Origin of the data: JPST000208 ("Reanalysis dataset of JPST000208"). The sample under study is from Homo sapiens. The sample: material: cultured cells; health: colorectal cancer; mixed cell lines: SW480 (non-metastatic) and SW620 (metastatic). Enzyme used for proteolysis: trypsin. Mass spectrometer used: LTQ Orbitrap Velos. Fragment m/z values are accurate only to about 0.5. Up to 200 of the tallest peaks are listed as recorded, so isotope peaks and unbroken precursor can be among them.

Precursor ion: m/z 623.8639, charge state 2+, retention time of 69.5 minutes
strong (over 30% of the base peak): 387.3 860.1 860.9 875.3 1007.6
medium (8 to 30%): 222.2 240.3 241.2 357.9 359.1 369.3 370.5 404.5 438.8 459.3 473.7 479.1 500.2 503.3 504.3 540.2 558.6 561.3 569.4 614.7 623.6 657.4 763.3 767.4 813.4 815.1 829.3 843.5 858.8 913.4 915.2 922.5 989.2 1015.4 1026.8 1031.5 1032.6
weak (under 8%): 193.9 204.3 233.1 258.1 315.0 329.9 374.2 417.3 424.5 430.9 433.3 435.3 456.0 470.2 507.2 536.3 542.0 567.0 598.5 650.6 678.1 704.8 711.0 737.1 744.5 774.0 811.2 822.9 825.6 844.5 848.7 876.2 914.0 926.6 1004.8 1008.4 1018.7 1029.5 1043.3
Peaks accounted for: y2 = 204.3, y4 = 404.5, y5 = 503.3, y7 = 763.3, y8^2 = 430.9, y9 = 1007.6, b2 = 240.3, b3 = 387.3, b6 = 744.5, b7 = 843.5, y6-H2O = 598.5, b2-H2O = 222.2, b3-H2O = 369.3, b7-H2O = 825.6, b8-H2O = 926.6, a3 = 359.1, b7 M+1 = 844.5, y9 M+1 = 1008.4
Suggested sequence: (-17.03)-QKFPFLVTVGK
Assignment confidence: 99%
Modified residues: cyclisation to pyroglutamate on the N-terminus
Theoretical neutral mass: 1245.7121 Da
Share of listed intensity explained: 28%
Backbone bonds with an ion: 6 of 10
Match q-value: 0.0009
Protein match: Pseudouridylate synthase PUS7L (PUS7L, Q9H0K6)
Location: 181-191
Taxon: Homo sapiens